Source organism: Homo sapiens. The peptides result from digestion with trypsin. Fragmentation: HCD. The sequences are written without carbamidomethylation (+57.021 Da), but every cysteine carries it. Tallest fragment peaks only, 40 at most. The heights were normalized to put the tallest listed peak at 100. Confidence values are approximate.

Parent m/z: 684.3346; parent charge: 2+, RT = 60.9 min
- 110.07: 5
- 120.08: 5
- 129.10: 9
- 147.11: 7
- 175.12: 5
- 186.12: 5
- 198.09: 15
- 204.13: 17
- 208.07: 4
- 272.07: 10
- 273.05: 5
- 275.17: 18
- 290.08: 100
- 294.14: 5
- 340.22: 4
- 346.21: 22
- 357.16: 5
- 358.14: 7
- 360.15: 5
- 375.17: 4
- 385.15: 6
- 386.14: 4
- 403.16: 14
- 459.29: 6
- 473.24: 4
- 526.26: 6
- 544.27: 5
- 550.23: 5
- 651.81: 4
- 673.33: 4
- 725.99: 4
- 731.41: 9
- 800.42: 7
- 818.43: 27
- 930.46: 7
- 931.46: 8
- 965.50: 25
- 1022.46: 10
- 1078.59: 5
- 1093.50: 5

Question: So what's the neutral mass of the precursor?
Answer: 1366.655 Da; that is (m/z − 1.00728) times 2.

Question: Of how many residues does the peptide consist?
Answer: 13 residues.

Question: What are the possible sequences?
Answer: [+43.0058]-N[+0.9840]MLFSGTNIAAGK (99%)

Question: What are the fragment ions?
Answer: 120.08 (immonium F); 129.10 (y1-H2O); 147.11 (y1); 186.12 (y2-H2O); 204.13 (y2); 272.07 (b2-H2O); 273.05 (b2-NH3); 275.17 (y3); 290.08 (b2); 346.21 (y4); 360.15 (int(SGTN)); 375.17 (a3); 385.15 (b3-H2O); 386.14 (b3-NH3); 403.16 (b3); 459.29 (y5); 550.23 (b4); 731.41 (y8); 800.42 (y9-H2O); 818.43 (y9); 965.50 (y10); 1022.46 (b9); 1078.59 (y11); 1093.50 (b10)

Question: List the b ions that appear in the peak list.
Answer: b2, b3, b4, b9 and b10.

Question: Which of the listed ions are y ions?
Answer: y1, y2, y3, y4, y5, y8, y9, y10 and y11.